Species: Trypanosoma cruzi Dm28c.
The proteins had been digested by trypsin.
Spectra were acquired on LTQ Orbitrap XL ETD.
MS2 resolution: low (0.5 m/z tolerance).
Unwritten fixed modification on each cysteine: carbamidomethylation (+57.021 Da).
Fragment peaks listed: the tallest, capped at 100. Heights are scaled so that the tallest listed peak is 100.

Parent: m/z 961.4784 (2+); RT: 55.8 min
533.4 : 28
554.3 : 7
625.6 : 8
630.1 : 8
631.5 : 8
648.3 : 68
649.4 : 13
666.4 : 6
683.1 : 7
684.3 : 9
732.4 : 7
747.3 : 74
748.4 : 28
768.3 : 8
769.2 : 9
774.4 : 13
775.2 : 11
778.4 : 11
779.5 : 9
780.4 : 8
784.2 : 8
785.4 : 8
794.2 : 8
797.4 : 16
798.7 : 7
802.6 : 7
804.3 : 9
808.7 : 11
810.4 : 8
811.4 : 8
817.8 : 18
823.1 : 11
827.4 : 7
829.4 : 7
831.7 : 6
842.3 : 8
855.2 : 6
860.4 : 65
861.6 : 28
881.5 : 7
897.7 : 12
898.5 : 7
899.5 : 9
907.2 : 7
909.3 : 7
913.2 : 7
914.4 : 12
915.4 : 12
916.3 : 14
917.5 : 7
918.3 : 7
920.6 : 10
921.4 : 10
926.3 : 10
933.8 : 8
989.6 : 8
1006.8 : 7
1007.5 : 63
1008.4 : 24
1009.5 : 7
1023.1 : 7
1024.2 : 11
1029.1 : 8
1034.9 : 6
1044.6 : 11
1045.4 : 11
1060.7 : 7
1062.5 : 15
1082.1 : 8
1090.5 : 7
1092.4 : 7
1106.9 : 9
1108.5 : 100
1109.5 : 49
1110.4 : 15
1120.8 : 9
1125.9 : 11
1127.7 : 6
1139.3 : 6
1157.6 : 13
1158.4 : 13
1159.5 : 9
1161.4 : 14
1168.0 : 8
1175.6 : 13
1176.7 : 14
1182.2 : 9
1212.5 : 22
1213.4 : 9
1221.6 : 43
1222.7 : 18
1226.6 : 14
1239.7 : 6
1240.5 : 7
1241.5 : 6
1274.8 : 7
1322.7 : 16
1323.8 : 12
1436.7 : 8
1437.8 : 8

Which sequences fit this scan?
IEENNTLTFIVDSNANK
Confidence in the match: 0.99
Alternatives: none close

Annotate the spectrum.
533.4	y5
648.3	y6
649.4	y6 iso1
684.3	b6-17
747.3	y7
748.4	y7 iso1
797.4	b7-17
860.4	y8
861.6	y8 iso1
1007.5	y9
1008.4	y9 iso1
1044.6	b9-18
1062.5	b9
1090.5	y10-18
1108.5	y10
1109.5	y10 iso1
1157.6	b10-18
1175.6	b10
1221.6	y11
1222.7	y11 iso1
1274.8	b11
1322.7	y12
1323.8	y12 iso1
1436.7	y13
1437.8	y13 iso1

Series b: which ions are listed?
b9, b10 and b11.

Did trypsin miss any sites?
No missed sites.

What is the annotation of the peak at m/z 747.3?
What appears at m/z 747.3 is y7, namely the last 7 residues (VDSNANK), charge 1+.